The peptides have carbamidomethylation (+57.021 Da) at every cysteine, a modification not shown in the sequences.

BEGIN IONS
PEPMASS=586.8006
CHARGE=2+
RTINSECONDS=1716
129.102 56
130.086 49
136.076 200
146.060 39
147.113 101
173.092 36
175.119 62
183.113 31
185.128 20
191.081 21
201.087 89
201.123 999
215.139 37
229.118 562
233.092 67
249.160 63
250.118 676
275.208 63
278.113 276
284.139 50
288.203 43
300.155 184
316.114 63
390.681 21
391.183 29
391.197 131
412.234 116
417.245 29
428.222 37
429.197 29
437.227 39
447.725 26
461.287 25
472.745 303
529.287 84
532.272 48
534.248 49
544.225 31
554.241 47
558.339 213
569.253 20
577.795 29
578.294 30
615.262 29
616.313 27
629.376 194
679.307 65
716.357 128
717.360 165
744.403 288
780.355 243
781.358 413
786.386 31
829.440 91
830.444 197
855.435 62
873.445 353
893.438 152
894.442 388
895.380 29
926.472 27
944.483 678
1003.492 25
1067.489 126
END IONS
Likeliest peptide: DLAEDAPWKK
Posterior probability: 0.99
Competing matches: none close
Molecular formula: C53H81N13O17
Calculated mass: 1171.5873 Da
Precursor mass error: -0.6 ppm
Share of listed intensity explained: 55%
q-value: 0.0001
Residues whose order the peaks leave open: none
Peak identities: 129.102 = y1-H2O, 130.086 = y1-NH3, 147.113 = y1, 173.092 = int(AE-CO), 185.128 = int(LA), 201.087 = int(AE), 201.123 = a2, 229.118 = b2, 275.208 = y2, 284.139 = int(PW), 300.155 = b3, 316.114 = int(AED), 412.234 = int(PWK), 428.222 = y7-H2O^2, 429.197 = b4, 437.227 = y7^2, 461.287 = y3, 472.745 = y8^2, 529.287 = y9^2, 544.225 = b5, 558.339 = y4, 577.795 = prec-H2O^2, 578.294 = prec-H2O^2 13C, 615.262 = b6, 629.376 = y5, 744.403 = y6, 855.435 = y7-H2O, 873.445 = y7, 926.472 = y8-H2O, 944.483 = y8
Probably co-isolated: NYITM(ox)DELR, 2+, precursor 585.78. Ions: 175.119 = y1, 278.113 = b2, 288.203 = y2, 391.197 = b3, 417.245 = y3, 532.272 = y4, 679.307 = y5, 780.355 = y6, 893.438 = y7

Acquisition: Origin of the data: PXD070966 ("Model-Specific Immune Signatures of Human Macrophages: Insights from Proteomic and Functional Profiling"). The biological material was derived from Homo sapiens. Sample conditions: material: PBMC-derived macrophages; treatment: IFN-gamma; dose: 10 ng/mL; time: 48 h; medium: RPMI-1640 with 5% human serum and M-CSF. Enzyme used for proteolysis: trypsin. Measured on Orbitrap Exploris 480 (HCD).